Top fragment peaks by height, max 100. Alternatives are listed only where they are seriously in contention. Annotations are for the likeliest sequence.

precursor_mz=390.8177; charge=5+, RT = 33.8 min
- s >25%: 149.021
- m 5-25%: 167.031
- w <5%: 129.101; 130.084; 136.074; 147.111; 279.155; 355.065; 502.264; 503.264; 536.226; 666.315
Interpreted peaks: 147.111 (y1 +K) | 666.315 (b6) | 129.101 (y1-H2O) | 130.084 (y1-NH3)
Putative IDs: {"VKEGDHIIIGQC(cam)RPLSK": 0.40, "VKEGDHLIIGQC(cam)RPLSK": 0.15, "other": 0.45}
The I/L forms fit the peaks equally well.
Observed mass: 1949.052 Da

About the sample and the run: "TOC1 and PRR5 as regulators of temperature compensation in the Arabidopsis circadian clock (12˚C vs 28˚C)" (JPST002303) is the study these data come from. Origin (species): Arabidopsis thaliana. The digestion used trypsin. Fragmentation by HCD; spectra measured on Orbitrap Exploris 480.